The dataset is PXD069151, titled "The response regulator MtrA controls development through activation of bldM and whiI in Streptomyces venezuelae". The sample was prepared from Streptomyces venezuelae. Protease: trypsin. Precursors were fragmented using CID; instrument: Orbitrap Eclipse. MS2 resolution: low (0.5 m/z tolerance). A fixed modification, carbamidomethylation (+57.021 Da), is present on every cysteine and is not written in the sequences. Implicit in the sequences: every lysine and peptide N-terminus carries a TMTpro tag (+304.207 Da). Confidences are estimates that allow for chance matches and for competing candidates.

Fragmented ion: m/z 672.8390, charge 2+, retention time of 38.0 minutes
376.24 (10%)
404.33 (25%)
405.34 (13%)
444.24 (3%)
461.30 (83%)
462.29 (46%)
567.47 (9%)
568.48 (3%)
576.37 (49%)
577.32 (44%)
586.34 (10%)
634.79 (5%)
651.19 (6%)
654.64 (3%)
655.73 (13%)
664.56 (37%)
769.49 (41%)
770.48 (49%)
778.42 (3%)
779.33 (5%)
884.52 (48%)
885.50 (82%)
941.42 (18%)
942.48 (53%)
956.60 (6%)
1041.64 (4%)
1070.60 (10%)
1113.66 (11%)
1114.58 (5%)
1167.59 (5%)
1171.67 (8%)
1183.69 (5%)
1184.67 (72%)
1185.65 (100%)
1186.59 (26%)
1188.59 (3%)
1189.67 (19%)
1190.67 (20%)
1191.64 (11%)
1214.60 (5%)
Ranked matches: {"VYSDDANTR": "98%"}
PTMs: only the fixed ones; Molecular formula: C50[13C]7H90N14[15N]2O21; Precursor error: -0.6 ppm; Explained intensity: 31%; Backbone bonds with an ion: 5 of 8; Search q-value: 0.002; Observed mass: 1343.663 Da; Specificity: one end was not made by the enzyme; Order not shown by the fragments: A6-R9
Ion assignments:
376.24 (10%) a1
404.33 (25%) b1
405.34 (13%) n/a
444.24 (3%) y4-NH3
461.30 (83%) y4
462.29 (46%) n/a
567.47 (9%) b2
568.48 (3%) b2 isotope
576.37 (49%) y5
577.32 (44%) n/a
586.34 (10%) n/a
634.79 (5%) n/a
651.19 (6%) n/a
654.64 (3%) b3
655.73 (13%) n/a
664.56 (37%) n/a
769.49 (41%) b4
770.48 (49%) n/a
778.42 (3%) y7
779.33 (5%) n/a
884.52 (48%) b5
885.50 (82%) n/a
941.42 (18%) y8
942.48 (53%) n/a
956.60 (6%) n/a
1041.64 (4%) a7
1070.60 (10%) n/a
1113.66 (11%) n/a
1114.58 (5%) n/a
1167.59 (5%) n/a
1171.67 (8%) n/a
1183.69 (5%) n/a
1184.67 (72%) n/a
1185.65 (100%) n/a
1186.59 (26%) n/a
1188.59 (3%) n/a
1189.67 (19%) n/a
1190.67 (20%) n/a
1191.64 (11%) n/a
1214.60 (5%) n/a